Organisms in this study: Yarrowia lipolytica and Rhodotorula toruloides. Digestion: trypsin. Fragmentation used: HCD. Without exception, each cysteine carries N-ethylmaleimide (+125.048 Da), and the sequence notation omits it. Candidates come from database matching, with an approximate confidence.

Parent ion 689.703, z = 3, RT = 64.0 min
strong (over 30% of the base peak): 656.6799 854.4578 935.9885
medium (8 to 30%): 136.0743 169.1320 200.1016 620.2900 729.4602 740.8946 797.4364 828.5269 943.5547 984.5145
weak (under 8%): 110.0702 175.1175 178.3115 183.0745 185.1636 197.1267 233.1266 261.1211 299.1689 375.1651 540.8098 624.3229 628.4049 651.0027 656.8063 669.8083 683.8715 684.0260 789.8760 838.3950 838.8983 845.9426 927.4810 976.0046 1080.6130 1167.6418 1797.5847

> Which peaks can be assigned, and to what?
175.1175: y1
729.4602: y6
828.5269: y7
943.5547: y8
1080.6130: y9
540.8098: y9++
1167.6418: y10
683.8715: y12++
740.8946: y13++
797.4364: y14++
854.4578: y15++
935.9885: y16++
984.5145: y17++
656.6799: y17+++
197.1267: b2
620.2900: b11++
845.9426: y15-NH3++
927.4810: y16-NH3++
976.0046: y17-NH3++
169.1320: a2
684.0260: precursor-NH3+++
200.1016: internal AQ
233.1266: internal PY-CO
261.1211: internal PY
299.1689: internal LNA
375.1651: internal PYN
110.0702: immonium H
136.0743: immonium Y

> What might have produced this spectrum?
VPYNLNAQSHDVTINLIR
Match probability: 99%
Next best: none